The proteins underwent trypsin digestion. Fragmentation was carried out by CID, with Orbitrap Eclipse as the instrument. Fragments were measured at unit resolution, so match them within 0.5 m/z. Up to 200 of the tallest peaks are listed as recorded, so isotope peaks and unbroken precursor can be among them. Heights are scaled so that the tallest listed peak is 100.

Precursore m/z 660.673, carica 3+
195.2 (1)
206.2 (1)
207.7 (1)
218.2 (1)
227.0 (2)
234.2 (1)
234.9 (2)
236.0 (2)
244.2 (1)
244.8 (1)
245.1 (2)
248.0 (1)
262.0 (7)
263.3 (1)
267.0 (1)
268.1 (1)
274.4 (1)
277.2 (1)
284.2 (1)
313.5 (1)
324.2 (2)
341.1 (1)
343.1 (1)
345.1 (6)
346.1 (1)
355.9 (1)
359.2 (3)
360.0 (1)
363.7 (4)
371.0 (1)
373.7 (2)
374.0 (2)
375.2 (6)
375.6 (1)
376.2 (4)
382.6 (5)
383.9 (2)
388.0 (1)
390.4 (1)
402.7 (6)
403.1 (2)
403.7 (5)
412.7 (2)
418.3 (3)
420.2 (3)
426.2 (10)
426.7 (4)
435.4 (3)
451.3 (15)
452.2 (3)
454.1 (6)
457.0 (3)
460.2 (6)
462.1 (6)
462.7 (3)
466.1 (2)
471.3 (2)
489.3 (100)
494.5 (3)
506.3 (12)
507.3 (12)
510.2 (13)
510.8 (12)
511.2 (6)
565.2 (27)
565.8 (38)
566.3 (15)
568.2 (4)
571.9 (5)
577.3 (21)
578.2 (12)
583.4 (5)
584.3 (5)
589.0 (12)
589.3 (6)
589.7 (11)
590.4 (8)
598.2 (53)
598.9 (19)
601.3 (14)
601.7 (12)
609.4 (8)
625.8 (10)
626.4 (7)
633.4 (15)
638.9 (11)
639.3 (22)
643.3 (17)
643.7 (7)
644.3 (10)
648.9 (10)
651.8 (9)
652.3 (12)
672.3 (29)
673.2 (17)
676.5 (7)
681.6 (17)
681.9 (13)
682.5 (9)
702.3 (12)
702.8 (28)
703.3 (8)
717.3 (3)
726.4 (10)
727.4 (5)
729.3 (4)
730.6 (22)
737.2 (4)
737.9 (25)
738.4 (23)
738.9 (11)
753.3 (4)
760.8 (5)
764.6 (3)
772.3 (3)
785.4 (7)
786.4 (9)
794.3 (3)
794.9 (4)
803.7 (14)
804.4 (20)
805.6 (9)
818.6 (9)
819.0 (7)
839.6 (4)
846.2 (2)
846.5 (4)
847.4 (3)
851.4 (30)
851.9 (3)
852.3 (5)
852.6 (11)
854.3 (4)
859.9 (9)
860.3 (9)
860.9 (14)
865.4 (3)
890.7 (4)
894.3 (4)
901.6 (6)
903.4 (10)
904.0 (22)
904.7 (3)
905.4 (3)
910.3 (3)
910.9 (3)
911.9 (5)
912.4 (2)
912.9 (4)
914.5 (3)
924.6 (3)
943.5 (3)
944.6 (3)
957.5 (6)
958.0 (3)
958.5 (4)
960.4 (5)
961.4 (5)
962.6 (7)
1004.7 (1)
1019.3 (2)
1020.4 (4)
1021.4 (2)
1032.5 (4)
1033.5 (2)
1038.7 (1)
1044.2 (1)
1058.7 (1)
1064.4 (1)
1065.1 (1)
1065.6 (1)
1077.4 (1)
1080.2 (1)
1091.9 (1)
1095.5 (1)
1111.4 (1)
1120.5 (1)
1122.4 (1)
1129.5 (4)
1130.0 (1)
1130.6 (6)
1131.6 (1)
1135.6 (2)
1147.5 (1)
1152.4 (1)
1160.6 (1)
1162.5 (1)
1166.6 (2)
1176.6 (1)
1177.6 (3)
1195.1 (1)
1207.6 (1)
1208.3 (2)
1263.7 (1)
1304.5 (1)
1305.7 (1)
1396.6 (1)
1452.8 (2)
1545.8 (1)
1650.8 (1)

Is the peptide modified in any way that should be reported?
Yes, the peptide bears a TMTpro tag on the N-terminus.

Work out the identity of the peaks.
262.0  y2+ +SR
375.2  y3+ +L
506.3  y4+ +M
577.3  y5+ +A
804.4  y7+ +QV
1032.5  y9+ +EV
1129.5  y10+ +P
565.8  y10++
851.4  b6+
589.0  b9++ +PEV
702.8  b11++ +QV
737.9  b12++ +A
803.7  b13++ +M
859.9  b14++ +L
489.3  y4-NH3+
786.4  y7-H2O+
903.4  y8+ or b15++
805.6  y7+ isotope
1033.5  y9+ isotope

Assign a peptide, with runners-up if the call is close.
1) (+304.21)-EGDTGSPEVQVAMLSR (confidence 0.99)